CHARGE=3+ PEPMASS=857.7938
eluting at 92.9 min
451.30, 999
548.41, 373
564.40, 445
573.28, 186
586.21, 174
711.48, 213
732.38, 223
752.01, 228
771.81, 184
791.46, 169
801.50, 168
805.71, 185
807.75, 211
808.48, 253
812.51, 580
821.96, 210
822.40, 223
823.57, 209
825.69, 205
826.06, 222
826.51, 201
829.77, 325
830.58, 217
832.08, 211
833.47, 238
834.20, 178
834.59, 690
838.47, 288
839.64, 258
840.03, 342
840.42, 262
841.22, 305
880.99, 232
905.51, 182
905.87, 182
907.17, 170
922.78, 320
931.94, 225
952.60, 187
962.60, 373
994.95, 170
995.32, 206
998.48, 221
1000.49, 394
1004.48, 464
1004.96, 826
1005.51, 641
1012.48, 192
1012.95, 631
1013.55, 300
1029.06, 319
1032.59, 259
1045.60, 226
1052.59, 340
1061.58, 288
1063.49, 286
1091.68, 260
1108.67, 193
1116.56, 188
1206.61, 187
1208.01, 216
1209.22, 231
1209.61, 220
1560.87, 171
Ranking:
* [TMTpro]-YVQGDAIGYEGFQQFLK[TMTpro] (99%)
Mods: a TMTpro tag on the N-terminus and a TMTpro tag on K17
Elemental formula: C108[13C]14H181N23[15N]4O33
Fragment ions: y1 at 451.30; y2 at 564.40; y3 at 711.48; y9 2+ at 732.38; b15 2+ at 1004.96; y16 2+ at 1052.59; b8 at 1108.67

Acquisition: Biological source: Homo sapiens. Cleaved with trypsin. Fragment spectra were generated by CID and measured on Orbitrap Fusion Lumos. Fragment tolerance: 0.5 m/z.